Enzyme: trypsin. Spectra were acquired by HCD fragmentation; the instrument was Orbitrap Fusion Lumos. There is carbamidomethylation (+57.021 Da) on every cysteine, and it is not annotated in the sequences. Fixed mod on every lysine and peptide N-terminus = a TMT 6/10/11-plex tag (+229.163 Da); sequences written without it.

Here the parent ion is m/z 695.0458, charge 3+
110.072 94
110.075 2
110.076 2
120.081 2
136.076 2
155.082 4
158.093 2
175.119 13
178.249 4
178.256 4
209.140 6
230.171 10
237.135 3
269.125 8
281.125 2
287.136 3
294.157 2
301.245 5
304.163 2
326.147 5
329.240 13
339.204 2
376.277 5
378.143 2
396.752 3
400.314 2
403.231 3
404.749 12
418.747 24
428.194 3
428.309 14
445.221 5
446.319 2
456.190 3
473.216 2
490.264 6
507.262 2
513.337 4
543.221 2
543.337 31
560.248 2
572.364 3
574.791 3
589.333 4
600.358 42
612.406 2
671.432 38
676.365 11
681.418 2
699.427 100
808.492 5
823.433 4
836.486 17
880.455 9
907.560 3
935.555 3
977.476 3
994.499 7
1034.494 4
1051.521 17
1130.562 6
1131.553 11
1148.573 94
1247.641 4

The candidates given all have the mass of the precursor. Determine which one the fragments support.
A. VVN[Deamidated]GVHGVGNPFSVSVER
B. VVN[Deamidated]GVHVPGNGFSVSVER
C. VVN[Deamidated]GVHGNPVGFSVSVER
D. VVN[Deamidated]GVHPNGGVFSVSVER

Choice B (VVN[Deamidated]GVHVPGNGFSVSVER). For the b and y ions, the match counts are 15 for A, 21 for B, 16 for C and 15 for D.

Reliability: firm
Assignments:
175.12  y1
304.16  y2
403.23  y3
490.26  y4
589.33  y5
676.37  y6
823.43  y7
880.46  y8
994.50  y9
1051.52  y10
1148.57  y11
574.79  y11^2+
1247.64  y12
329.24  b1
428.31  b2
543.34  b3
600.36  b4
699.43  b5
836.49  b6
418.75  b6^2+
935.56  b7
158.09  y1-NH3
287.14  y2-NH3
977.48  y9-NH3
1034.49  y10-NH3
1130.56  y11-H2O
1131.55  y11-NH3
681.42  b5-H2O
301.25  a1
400.31  a2
572.36  a4
671.43  a5
808.49  a6
907.56  a7
155.08  int(PG)
209.14  int(VH-CO)
237.14  int(VH)
269.13  int(PGN)
294.16  int(GVH)
326.15  int(PGNG)
473.22  int(PGNGF)
560.25  int(PGNGFS)
110.07  immonium H
120.08  immonium F
230.17  cleaved tag